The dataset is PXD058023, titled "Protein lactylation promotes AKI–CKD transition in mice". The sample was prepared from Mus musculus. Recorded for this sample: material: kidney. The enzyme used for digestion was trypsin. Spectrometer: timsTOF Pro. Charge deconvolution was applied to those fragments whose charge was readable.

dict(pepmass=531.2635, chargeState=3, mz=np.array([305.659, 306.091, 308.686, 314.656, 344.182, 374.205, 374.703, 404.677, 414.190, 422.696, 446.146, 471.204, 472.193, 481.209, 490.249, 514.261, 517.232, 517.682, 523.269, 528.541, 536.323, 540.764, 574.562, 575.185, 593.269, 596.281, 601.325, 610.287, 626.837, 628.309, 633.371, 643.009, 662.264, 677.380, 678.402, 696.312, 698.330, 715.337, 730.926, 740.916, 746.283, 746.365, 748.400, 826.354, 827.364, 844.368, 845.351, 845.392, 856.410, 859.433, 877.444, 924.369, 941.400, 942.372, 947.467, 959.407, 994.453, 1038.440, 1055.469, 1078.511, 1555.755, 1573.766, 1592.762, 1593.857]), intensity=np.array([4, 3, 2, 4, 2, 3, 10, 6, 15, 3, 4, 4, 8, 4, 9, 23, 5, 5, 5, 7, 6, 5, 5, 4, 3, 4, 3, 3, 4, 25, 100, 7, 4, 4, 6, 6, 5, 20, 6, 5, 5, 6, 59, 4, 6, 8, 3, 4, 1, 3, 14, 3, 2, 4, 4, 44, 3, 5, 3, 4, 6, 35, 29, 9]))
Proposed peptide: REVENSEDPK[+86.0368]FR
Confidence: fairly high, 90%
Precursor mass error: +3.1 ppm
Backbone bonds with an ion: 6 of 11
Taxon: Mus musculus
Precursor neutral mass: 1590.769 Da
Order not fixed by the main ion series: R1-E4, K10-R12
Peak labels:
m/z 314.656: b5++
m/z 374.703: y5++
m/z 422.696: b7++
m/z 471.204: b8-H2O++
m/z 514.261: b4
m/z 536.323: y3
m/z 610.287: b5-H2O
m/z 628.309: b5
m/z 633.371: y4
m/z 715.337: b6
m/z 748.400: y5
m/z 859.433: y6-H2O
m/z 877.444: y6
m/z 941.400: b8-H2O
m/z 942.372: b8-NH3
m/z 959.407: b8
m/z 1038.440: b9-H2O
m/z 1078.511: y8